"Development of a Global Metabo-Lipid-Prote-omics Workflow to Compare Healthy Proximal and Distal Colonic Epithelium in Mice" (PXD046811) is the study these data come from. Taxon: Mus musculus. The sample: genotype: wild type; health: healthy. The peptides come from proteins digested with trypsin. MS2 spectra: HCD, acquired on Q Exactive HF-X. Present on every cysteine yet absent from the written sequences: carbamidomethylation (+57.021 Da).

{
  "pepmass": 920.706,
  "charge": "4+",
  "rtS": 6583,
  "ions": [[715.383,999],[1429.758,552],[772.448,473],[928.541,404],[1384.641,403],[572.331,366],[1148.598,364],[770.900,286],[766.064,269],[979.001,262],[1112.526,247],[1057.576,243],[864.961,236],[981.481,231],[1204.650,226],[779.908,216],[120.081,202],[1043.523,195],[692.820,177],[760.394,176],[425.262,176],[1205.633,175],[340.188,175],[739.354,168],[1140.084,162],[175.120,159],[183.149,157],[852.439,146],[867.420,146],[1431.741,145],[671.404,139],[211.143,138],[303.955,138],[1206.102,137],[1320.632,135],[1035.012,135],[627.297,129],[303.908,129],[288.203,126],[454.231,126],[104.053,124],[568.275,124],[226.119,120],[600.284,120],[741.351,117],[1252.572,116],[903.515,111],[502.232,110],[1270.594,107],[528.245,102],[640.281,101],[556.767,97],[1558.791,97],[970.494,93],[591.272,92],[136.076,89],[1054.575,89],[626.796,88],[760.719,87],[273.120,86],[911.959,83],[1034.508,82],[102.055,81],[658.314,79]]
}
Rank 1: GM(ox)NALHVLEMSANPLENNGIEPGAFEGVTVFHIR
Chance of being right: 99%
Mods: oxidation on M2
Formula: C161H251N45O50S2
Theoretical neutral mass: 3678.7923 Da
Share of listed intensity explained: 87%
Cleavages seen: 23 of 33
Protein: Asporin (Aspn, Q99MQ4)
Location: 186-219
Measured neutral mass: 3678.795 Da
Assigned peaks:
175.120 y1+
288.203 y2+
425.262 y3+
572.331 y4+
671.404 y5+
772.448 y6+
928.541 y8+
1057.576 y9+
1204.650 y10+
1429.758 y13+
715.383 y13++
1558.791 y14+
779.908 y14++
864.961 y16++
979.001 y18++
1043.523 y19++
1148.598 y21++
766.064 y21+++
1205.633 y22++
640.281 b6+
739.354 b7+
852.439 b8+
981.481 b9+
1112.526 b10+
556.767 b10++
600.284 b11++
1270.594 b12+
1384.641 b13+
692.820 b13++
741.351 b14++
770.900 y14-H2O++
970.494 y18-NH3++
1034.508 y19-H2O++
1035.012 y19-NH3++
1140.084 y21-NH3++
591.272 b11-H2O++
1252.572 b12-H2O+
626.796 b12-H2O++
627.297 b12-NH3++
1320.632 b13-CH4SO+
183.149 internal-PL-CO
211.143 internal-PL
226.119 internal-PGA
273.120 internal-SAN
340.188 internal-PLE
454.231 internal-NPLE
502.232 internal-PGAFE
568.275 internal-PLENN
102.055 imm(E)
104.053 imm(M)
120.081 imm(F)